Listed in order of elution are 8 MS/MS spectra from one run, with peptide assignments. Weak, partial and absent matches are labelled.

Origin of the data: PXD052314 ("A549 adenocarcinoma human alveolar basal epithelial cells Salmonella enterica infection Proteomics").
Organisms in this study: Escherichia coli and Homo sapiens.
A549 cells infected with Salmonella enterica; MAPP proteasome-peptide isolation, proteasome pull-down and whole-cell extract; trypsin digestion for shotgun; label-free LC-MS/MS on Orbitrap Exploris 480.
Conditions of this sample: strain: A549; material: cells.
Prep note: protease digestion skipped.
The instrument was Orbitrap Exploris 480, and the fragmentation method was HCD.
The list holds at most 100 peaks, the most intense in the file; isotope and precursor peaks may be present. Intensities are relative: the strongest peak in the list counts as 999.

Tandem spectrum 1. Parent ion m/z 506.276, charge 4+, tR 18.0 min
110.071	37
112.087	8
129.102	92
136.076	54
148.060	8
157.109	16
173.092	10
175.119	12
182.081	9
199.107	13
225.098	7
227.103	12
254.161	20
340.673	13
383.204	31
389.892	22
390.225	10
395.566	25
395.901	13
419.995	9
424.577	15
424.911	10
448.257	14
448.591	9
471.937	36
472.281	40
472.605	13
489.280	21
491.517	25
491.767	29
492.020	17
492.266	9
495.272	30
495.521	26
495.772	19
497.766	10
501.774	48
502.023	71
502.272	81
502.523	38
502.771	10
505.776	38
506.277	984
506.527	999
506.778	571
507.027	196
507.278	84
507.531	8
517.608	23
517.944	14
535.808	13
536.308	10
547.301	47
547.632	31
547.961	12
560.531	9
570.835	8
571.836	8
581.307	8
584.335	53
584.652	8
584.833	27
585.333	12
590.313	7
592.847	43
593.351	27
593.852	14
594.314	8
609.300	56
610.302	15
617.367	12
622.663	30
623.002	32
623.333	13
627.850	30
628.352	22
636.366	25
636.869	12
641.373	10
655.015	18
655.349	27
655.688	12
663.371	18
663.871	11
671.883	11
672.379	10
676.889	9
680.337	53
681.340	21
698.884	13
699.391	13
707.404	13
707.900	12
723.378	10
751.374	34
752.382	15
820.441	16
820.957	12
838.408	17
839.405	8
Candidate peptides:
- RPEPEAASPTTRTRPVTR - 0.99
Monoisotopic mass: 2021.0766 Da; Backbone bonds with an ion: 9 of 17
Peak assignments: {"175.119": "y1 +R", "592.847": "y10 2+", "395.566": "y10 3+", "636.366": "y11 2+ +S", "424.577": "y11 3+", "671.883": "y12 2+ +A", "448.257": "y12 3+", "707.404": "y13 2+ +A", "471.937": "y13 3+", "820.441": "y15 2+ +PE", "547.301": "y15 3+", "590.313": "y16 3+ +E", "622.663": "y17 3+ +P", "254.161": "b2 +RP", "383.204": "b3 +E", "609.300": "b5 +PE", "680.337": "b6 +A", "340.673": "b6 2+", "751.374": "b7 +A", "838.408": "b8 +S", "517.608": "b14 3+", "157.109": "y1-H2O", "535.808": "y9-NH3 2+", "584.335": "y10-NH3 2+", "627.850": "y11-NH3 2+", "663.371": "y12-NH3 2+", "698.884": "y13-NH3 2+", "581.307": "a5", "723.378": "a7", "501.774": "precursor-H2O 4+", "502.023": "precursor-NH3 4+", "506.277": "precursor 4+", "199.107": "internal PT", "227.103": "internal PE", "112.087": "immonium R-NH3", "395.901": "y10 3+ iso1", "424.911": "y11 3+ iso1", "448.591": "y12 3+ iso1", "502.272": "precursor-NH3 4+ iso1", "502.523": "precursor-NH3 4+ iso2", "502.771": "precursor-NH3 4+ iso3", "506.527": "precursor 4+ iso1", "506.778": "precursor 4+ iso2", "507.027": "precursor 4+ iso3", "517.944": "b14 3+ iso1", "536.308": "y9-NH3 2+ iso1", "547.632": "y15 3+ iso1", "584.833": "y10-NH3 2+ iso1", "585.333": "y10-NH3 2+ iso2", "593.351": "y10 2+ iso1", "593.852": "y10 2+ iso2", "610.302": "b5 iso1", "623.002": "y17 3+ iso1", "623.333": "y17 3+ iso2", "628.352": "y11-NH3 2+ iso1", "636.869": "y11 2+ iso1", "663.871": "y12-NH3 2+ iso1", "672.379": "y12 2+ iso1", "681.340": "b6 iso1", "699.391": "y13-NH3 2+ iso1", "707.900": "y13 2+ iso1", "752.382": "b7 iso1", "839.405": "b8 iso1"}

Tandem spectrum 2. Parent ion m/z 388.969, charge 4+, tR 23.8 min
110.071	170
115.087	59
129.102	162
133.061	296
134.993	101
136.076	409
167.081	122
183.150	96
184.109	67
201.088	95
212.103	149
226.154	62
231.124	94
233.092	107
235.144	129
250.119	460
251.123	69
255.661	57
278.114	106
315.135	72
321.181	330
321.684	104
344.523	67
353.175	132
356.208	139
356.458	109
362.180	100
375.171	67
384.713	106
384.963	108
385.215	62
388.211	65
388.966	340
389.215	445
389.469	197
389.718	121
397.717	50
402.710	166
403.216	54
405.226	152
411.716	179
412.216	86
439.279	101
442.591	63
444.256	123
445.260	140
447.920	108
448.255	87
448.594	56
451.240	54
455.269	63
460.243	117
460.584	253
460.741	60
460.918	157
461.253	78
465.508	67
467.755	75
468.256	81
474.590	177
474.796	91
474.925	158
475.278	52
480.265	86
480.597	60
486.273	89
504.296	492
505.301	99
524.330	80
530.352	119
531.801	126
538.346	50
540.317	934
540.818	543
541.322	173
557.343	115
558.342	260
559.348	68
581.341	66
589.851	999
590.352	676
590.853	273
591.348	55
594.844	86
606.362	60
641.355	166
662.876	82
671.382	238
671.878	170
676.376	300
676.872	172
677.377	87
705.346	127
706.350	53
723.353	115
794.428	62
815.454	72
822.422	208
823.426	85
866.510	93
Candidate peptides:
- PNYVGRPKHVRVM - 0.99
Monoisotopic mass: 1551.8456 Da; Backbone bonds with an ion: 7 of 12
Peak assignments: {"405.226": "y3 +RVM", "504.296": "y4 +V", "641.355": "y5 +H", "321.181": "y5 2+", "866.510": "y7 +PK", "540.317": "y9 2+ +GR", "589.851": "y10 2+ +V", "671.382": "y11 2+ +Y", "447.920": "y11 3+", "212.103": "b2 +PN", "375.171": "b3 +Y", "531.801": "y9-NH3 2+", "581.341": "y10-NH3 2+", "184.109": "a2", "384.713": "precursor-NH3 4+", "388.966": "precursor 4+", "226.154": "internal PK", "250.119": "internal NY-CO", "278.114": "internal NY", "439.279": "internal GRPK", "110.071": "immonium H", "136.076": "immonium Y", "251.123": "internal NY-CO iso1", "321.684": "y5 2+ iso1", "384.963": "precursor-NH3 4+ iso1", "385.215": "precursor-NH3 4+ iso2", "389.215": "precursor 4+ iso1", "389.469": "precursor 4+ iso2", "389.718": "precursor 4+ iso3", "448.255": "y11 3+ iso1", "448.594": "y11 3+ iso2", "505.301": "y4 iso1", "540.818": "y9 2+ iso1", "541.322": "y9 2+ iso2", "590.352": "y10 2+ iso1", "590.853": "y10 2+ iso2", "671.878": "y11 2+ iso1"}

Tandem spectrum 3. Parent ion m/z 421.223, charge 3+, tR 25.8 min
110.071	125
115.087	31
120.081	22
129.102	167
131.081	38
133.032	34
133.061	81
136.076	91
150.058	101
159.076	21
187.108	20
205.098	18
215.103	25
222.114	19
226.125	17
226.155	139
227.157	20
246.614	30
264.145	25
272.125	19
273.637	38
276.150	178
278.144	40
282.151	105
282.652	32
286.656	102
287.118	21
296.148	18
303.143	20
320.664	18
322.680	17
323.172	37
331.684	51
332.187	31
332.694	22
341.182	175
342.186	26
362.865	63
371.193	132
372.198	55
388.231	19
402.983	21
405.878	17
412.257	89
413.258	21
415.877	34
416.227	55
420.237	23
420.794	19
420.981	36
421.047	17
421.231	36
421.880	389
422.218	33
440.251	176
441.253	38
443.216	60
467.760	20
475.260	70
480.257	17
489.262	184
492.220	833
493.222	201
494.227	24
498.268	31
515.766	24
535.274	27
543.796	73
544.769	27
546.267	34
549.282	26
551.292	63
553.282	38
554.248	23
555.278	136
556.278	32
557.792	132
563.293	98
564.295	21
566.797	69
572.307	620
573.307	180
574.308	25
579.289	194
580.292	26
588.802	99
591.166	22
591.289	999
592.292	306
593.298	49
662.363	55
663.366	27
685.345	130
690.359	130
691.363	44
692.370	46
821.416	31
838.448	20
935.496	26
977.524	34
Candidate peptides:
- YRGDVVPKDVN - 0.99
Monoisotopic mass: 1260.6463 Da; Backbone bonds with an ion: 5 of 10
Peak assignments: {"133.061": "y1 +N", "572.307": "y5", "286.656": "y5 2+", "492.220": "b4", "246.614": "b4 2+", "591.289": "b5 +V", "296.148": "b5 2+", "690.359": "b6 +V", "515.766": "b9 2+ +PKD", "215.103": "y2-NH3", "555.278": "y5-NH3", "278.144": "y5-NH3 2+", "303.143": "b2-NH3", "563.293": "a5", "662.363": "a6", "226.155": "internal PK", "272.125": "internal GDV", "341.182": "internal PKD", "371.193": "internal GDVV", "440.251": "internal VPKD", "136.076": "immonium Y", "227.157": "internal PK iso1", "342.186": "internal PKD iso1", "372.198": "internal GDVV iso1", "441.253": "internal VPKD iso1", "493.222": "b4 iso1", "494.227": "b4 iso2", "556.278": "y5-NH3 iso1", "564.295": "a5 iso1", "573.307": "y5 iso1", "574.308": "y5 iso2", "592.292": "b5 iso1", "593.298": "b5 iso2", "663.366": "a6 iso1", "691.363": "b6 iso1"}
Probable co-eluting peptide: SARTYLERHM (3+), giving y1 150.058, b2 159.076, y2 287.118, b4 416.227, y3 443.216, b5 579.289, y5 685.345, b6 692.370, b7 821.416, b8 977.524

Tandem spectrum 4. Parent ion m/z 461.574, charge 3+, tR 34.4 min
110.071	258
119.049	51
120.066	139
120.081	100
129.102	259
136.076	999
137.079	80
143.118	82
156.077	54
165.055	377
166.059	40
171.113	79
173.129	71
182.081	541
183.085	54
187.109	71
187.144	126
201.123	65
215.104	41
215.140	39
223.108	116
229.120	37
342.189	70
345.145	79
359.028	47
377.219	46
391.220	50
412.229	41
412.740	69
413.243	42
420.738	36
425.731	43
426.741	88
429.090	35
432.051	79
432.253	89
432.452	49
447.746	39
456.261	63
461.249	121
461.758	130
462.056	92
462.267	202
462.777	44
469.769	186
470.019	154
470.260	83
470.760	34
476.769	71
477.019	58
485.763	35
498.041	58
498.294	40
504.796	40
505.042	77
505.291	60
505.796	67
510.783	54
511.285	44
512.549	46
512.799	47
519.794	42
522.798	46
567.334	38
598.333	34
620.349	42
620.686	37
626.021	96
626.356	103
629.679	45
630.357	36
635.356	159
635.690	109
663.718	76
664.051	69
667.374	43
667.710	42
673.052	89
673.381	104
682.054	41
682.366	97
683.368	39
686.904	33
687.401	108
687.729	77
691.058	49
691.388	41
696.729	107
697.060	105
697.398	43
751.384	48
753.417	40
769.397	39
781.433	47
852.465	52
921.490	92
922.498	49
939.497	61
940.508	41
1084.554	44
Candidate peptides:
- ARNPKDVAVSYY - 0.99
Monoisotopic mass: 1381.6990 Da; Backbone bonds with an ion: 7 of 11
Peak assignments: {"182.081": "y1 +Y", "345.145": "y2 +Y", "342.189": "b3 +ARN", "567.334": "b5 +PK", "682.366": "b6 +D", "781.433": "b7 +V", "391.220": "b7 2+", "852.465": "b8 +A", "426.741": "b8 2+", "519.794": "b10 2+ +VS", "510.783": "b10-H2O 2+", "511.285": "internal PKDVA", "136.076": "immonium Y", "137.079": "immonium Y iso1", "183.085": "y1 iso1", "683.368": "b6 iso1"}

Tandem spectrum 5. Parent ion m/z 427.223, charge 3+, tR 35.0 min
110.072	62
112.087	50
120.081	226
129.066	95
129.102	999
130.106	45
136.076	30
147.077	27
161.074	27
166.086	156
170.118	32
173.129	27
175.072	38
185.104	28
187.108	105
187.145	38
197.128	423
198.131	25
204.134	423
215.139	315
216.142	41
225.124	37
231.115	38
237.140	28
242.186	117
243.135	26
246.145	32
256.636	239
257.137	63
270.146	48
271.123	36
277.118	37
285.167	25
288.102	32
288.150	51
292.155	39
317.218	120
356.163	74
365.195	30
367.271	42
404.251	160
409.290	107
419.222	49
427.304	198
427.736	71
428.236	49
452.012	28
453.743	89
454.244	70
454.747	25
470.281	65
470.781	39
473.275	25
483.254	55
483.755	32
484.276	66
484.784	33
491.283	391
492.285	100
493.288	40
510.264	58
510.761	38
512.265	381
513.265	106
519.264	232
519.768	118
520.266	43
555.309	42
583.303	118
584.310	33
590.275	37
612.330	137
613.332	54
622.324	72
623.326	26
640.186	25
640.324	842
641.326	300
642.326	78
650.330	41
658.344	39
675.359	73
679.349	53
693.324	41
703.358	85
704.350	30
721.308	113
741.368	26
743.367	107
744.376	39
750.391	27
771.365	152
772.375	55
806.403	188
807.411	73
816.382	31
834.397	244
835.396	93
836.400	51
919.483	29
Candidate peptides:
- EIMRAGMSSLKG - 0.99
Monoisotopic mass: 1278.6424 Da; Backbone bonds with an ion: 9 of 11
Peak assignments: {"204.134": "y2 +KG", "317.218": "y3 +L", "404.251": "y4 +S", "491.283": "y5 +S", "246.145": "y5 2+", "622.324": "y6 +M", "679.349": "y7 +G", "750.391": "y8 +A", "453.743": "y9 2+ +R", "519.264": "y10 2+ +M", "243.135": "b2 +EI", "658.344": "b6", "187.108": "y2-NH3", "473.275": "y5-H2O", "237.140": "y5-H2O 2+", "510.264": "y10-H2O 2+", "225.124": "b2-H2O", "356.163": "b3-H2O", "512.265": "b4-H2O", "256.636": "b4-H2O 2+", "583.303": "b5-H2O", "292.155": "b5-H2O 2+", "640.324": "b6-H2O", "771.365": "b7-H2O", "215.139": "a2", "129.066": "internal AG", "147.077": "internal SS-CO", "175.072": "internal SS", "242.186": "internal LK", "285.167": "internal RAG", "288.150": "internal MR", "112.087": "immonium R-NH3", "216.142": "a2 iso1", "257.137": "b4-H2O 2+ iso1", "454.244": "y9 2+ iso1", "454.747": "y9 2+ iso2", "492.285": "y5 iso1", "493.288": "y5 iso2", "510.761": "y10-H2O 2+ iso1", "513.265": "b4-H2O iso1", "519.768": "y10 2+ iso1", "520.266": "y10 2+ iso2", "584.310": "b5-H2O iso1", "623.326": "y6 iso1", "641.326": "b6-H2O iso1", "642.326": "b6-H2O iso2", "772.375": "b7-H2O iso1"}

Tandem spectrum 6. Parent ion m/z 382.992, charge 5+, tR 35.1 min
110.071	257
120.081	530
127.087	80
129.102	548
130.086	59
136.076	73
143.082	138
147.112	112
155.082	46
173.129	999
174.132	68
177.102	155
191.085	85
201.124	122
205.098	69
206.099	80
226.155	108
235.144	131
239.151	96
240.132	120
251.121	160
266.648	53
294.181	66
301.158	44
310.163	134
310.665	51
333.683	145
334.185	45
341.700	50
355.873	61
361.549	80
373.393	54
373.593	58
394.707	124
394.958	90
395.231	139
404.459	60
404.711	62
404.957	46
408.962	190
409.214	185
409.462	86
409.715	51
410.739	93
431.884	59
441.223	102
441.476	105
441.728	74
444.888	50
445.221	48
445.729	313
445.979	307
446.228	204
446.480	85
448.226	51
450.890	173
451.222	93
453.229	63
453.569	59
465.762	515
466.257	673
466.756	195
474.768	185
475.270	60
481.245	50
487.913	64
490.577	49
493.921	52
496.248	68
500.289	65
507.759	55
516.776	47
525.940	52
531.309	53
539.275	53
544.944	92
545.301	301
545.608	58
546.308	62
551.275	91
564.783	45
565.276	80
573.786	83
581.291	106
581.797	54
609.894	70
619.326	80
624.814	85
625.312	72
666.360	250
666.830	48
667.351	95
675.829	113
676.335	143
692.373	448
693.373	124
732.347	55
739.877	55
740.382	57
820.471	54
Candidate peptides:
- MFGPKGFGRGGAESHTFK - 0.99
Monoisotopic mass: 1909.9257 Da; Backbone bonds with an ion: 11 of 17
Peak assignments: {"147.112": "y1 +K", "294.181": "y2 +F", "395.231": "y3 +T", "266.648": "y4 2+ +H", "619.326": "y5 +S", "310.163": "y5 2+", "573.786": "y11 2+", "431.884": "y12 3+ +F", "675.829": "y13 2+ +G", "450.890": "y13 3+", "739.877": "y14 2+ +K", "525.940": "y15 3+ +P", "544.944": "y16 3+ +G", "129.102": "y1-H2O", "130.086": "y1-NH3", "301.158": "y5-H2O 2+", "564.783": "y11-H2O 2+", "565.276": "y11-NH3 2+", "666.830": "y13-H2O 2+", "481.245": "b9-NH3 2+", "251.121": "a2", "110.071": "immonium H", "120.081": "immonium F", "310.665": "y5 2+ iso1", "451.222": "y13 3+ iso1", "676.335": "y13 2+ iso1", "740.382": "y14 2+ iso1"}

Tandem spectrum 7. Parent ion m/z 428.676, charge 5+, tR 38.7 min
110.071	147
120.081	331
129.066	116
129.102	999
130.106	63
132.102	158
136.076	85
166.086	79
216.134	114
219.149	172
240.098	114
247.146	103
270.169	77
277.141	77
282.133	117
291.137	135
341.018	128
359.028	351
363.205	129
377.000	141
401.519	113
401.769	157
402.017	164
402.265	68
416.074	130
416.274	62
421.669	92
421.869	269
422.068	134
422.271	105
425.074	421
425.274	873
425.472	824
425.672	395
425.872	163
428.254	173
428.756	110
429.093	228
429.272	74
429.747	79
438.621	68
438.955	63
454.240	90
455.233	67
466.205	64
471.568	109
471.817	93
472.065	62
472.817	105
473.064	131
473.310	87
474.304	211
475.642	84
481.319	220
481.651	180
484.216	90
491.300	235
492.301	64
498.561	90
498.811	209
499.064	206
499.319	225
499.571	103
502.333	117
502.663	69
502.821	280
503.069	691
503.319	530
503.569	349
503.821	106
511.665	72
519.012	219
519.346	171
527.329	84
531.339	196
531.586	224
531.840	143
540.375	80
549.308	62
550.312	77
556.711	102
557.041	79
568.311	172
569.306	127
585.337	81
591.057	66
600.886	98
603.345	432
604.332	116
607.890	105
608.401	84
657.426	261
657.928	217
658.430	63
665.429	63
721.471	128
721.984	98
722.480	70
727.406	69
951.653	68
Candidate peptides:
- QQSKILKVIRKNLVKKCL - 0.50
- QQSKILKVIRKNIVKKCL - 0.50
I/L variants: identical fragment masses.
Peak assignments, taking the likeliest candidate: {"132.102": "y1 +L", "363.205": "y3 +KC", "491.300": "y4 +K", "607.890": "y10 2+", "657.426": "y11 2+ +V", "438.621": "y11 3+", "721.471": "y12 2+ +K", "481.319": "y12 3+", "519.012": "y13 3+ +L", "556.711": "y14 3+ +I", "585.337": "b5", "240.098": "b2-NH3", "454.240": "b4-H2O", "568.311": "b5-NH3", "425.074": "precursor-H2O 5+", "425.274": "precursor-NH3 5+", "425.472": "precursor-NH3 5+ iso1", "425.672": "precursor-NH3 5+ iso2", "425.872": "precursor-NH3 5+ iso3", "438.955": "y11 3+ iso1", "481.651": "y12 3+ iso1", "492.301": "y4 iso1", "519.346": "y13 3+ iso1", "557.041": "y14 3+ iso1", "657.928": "y11 2+ iso1", "658.430": "y11 2+ iso2"}

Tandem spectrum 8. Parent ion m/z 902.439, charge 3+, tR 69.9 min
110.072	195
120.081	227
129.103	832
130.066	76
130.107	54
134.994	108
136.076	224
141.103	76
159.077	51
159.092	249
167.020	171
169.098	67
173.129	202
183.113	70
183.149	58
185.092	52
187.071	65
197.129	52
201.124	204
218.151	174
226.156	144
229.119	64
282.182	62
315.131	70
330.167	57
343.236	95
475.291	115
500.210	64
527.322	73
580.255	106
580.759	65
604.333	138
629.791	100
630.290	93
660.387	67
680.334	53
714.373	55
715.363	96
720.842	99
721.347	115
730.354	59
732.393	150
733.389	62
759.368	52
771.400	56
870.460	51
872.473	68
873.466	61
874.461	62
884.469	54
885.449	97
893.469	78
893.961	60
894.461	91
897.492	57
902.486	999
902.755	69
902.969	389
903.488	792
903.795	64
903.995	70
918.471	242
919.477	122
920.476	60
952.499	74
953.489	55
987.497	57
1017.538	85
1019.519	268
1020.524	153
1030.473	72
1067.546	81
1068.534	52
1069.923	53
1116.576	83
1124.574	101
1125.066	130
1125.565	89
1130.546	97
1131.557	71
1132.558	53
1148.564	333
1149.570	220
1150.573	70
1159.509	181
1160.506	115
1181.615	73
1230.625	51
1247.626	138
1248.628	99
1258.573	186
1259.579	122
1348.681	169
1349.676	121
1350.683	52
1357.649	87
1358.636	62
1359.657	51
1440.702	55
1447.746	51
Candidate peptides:
- ADQGQSWKEEVVTVETWQEGSLKA - 0.99
Monoisotopic mass: 2704.2980 Da; Backbone bonds with an ion: 15 of 23
Peak assignments: {"218.151": "y2 +KA", "475.291": "y5 +GSL", "604.333": "y6 +E", "732.393": "y7 +Q", "918.471": "y8 +W", "1019.519": "y9 +T", "1148.564": "y10 +E", "1247.626": "y11 +V", "1348.681": "y12 +T", "1447.746": "y13 +V", "187.071": "b2 +AD", "315.131": "b3 +Q", "500.210": "b5 +GQ", "1030.473": "b9", "1159.509": "b10 +E", "580.255": "b10 2+", "1258.573": "b11 +V", "629.791": "b11 2+", "1357.649": "b12 +V", "201.124": "y2-NH3", "714.373": "y7-H2O", "715.363": "y7-NH3", "1130.546": "y10-H2O", "1440.702": "b13-H2O", "720.842": "b13-H2O 2+", "721.347": "b13-NH3 2+", "159.077": "a2", "229.119": "internal EV", "330.167": "internal TVE", "159.092": "immonium W", "580.759": "b10 2+ iso1", "630.290": "b11 2+ iso1", "919.477": "y8 iso1", "920.476": "y8 iso2", "1020.524": "y9 iso1", "1131.557": "y10-H2O iso1", "1132.558": "y10-H2O iso2", "1149.570": "y10 iso1", "1150.573": "y10 iso2", "1160.506": "b10 iso1", "1248.628": "y11 iso1", "1259.579": "b11 iso1", "1349.676": "y12 iso1", "1350.683": "y12 iso2"}